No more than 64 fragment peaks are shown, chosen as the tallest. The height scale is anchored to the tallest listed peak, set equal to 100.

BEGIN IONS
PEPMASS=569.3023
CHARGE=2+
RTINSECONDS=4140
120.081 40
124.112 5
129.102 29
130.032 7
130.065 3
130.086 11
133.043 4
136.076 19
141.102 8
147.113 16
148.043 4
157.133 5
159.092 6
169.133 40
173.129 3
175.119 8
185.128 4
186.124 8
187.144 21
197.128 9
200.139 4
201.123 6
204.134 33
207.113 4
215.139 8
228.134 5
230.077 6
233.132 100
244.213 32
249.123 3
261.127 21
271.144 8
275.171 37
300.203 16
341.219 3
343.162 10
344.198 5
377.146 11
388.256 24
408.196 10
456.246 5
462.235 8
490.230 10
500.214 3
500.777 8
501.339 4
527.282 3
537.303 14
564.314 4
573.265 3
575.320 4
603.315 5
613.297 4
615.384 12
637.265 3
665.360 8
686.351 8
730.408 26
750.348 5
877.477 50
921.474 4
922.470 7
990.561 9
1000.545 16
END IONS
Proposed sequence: M(ox)LFDNILAGK (confidence 0.99)
Elemental formula: C51H84N12O15S | Monoisotopic mass: 1136.5900 Da | Error: +0.1 ppm | Share of listed intensity explained: 66% | Organism: Entamoeba histolytica | Measured neutral mass: 1136.590 Da | Residues the ladder does not order: none
Fragment assignments: 233.132 [a2], 877.477 [y8], 120.081 [imm. F], 275.171 [y3], 204.134 [y2], 129.102 [y1-H2O], 730.408 [y7], 388.256 [y4], 261.127 [b2], 147.113 [y1], 537.303 [p-CH4SO^2], 615.384 [y6], 377.146 [int(FDN)], 130.086 [y1-NH3], 408.196 [b3], 343.162 [int(DNI)], 490.230 [int(LFDN)], 197.128 [b2-CH4SO], 990.561 [y9], 686.351 [b6-CH4SO], 186.124 [y2-H2O], 230.077 [int(DN)], 344.198 [b3-CH4SO], 456.246 [int(DNIL)], 157.133 [int(LA-CO)], 228.134 [int(NI)], 750.348 [b6], 501.339 [y5], 185.128 [int(LA)], 200.139 [int(NI-CO)], 341.219 [int(NIL)], 637.265 [b5], 573.265 [b5-CH4SO]

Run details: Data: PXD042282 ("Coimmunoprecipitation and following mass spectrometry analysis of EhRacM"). The sample was taken from Entamoeba histolytica HM-1:IMSS. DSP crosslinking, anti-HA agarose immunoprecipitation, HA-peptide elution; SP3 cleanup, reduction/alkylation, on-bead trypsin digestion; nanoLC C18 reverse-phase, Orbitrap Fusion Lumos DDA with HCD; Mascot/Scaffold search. Experimental condition: strain: HM-1:IMSS; material: trophozoites; genotype: empty vector (pEhEx-HA mock); treatment: DSP crosslinking; medium: BIS medium; extract: anti-HA co-immunoprecipitation eluate. Protease: trypsin. Mass spectrometer: Orbitrap Fusion Lumos.